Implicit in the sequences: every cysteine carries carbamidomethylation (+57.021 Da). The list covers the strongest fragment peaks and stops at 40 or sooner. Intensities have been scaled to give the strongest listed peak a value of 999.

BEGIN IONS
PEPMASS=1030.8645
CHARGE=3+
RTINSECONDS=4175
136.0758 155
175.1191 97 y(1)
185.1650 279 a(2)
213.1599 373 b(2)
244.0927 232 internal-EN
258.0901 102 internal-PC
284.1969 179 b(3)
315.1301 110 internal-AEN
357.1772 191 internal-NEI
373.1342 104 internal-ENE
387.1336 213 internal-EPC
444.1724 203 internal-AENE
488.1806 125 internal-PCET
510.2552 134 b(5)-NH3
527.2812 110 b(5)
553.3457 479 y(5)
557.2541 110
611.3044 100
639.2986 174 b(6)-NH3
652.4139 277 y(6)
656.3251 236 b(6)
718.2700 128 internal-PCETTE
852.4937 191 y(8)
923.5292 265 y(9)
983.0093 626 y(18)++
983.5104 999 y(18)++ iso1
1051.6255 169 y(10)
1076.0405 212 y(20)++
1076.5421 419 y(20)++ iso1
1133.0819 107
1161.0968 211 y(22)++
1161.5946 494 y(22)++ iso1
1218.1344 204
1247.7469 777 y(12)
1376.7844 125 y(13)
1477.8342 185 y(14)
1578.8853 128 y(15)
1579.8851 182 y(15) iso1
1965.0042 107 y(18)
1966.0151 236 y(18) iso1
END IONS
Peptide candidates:
1. VLAENEIGIGEPCETTEPVKAAEVPAPIR isolated at M+1 | good, 90%
Formula: C134H221N35O46S; Backbone bonds with an ion: 17 of 28; Neutral mass: 3089.572 Da (M+1 peak)

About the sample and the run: Species: Homo sapiens. The sample: clinical group: histologically normal; time: fetal; material: heart; extract: basic reversed-phase peptide fractionation; method: basic reversed-phase fractionation, LTQ Orbitrap Elite; fraction: 16. Proteins were digested with trypsin. Peptides were fragmented with HCD.